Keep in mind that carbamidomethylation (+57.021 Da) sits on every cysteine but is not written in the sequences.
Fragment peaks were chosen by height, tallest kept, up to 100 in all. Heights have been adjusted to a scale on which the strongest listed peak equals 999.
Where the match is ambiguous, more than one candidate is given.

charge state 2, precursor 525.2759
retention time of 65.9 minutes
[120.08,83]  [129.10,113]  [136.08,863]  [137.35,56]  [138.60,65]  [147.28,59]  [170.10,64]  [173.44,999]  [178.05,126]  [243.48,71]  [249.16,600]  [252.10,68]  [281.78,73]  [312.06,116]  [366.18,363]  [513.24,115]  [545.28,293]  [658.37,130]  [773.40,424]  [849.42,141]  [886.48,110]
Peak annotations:
| m/z | ion |
|---|---|
| 120.08 | immonium F |
| 129.10 | y1-H2O |
| 136.08 | immonium Y |
| 249.16 | a2 |
| 366.18 | DIH internal |
| 513.24 | DIHF internal |
| 545.28 | y4 |
| 658.37 | y5 |
| 773.40 | y6 |
| 886.48 | y7 |
First choice: YIDIHFNK, 99%
Modified residues: none; Chemical formula: C50H72N12O13; Monoisotopic mass: 1048.5342 Da; Mass error: +2.9 ppm; Explained intensity: 63%; Backbone bonds with an ion: 4 of 7; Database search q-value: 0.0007; Organism: Mus musculus; Residues whose order the peaks leave open: H5-K8

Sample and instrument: The sample derives from Mus musculus. Testis lysate IP with SLX/SLXL1 antibody on protein A Dynabeads, on-bead trypsin digestion, C18 desalting, nano LC (C18 50 cm, 180 min gradient), Orbitrap Fusion, data-dependent CID. Proteolysis: trypsin. The technique used to fragment the peptides was HCD.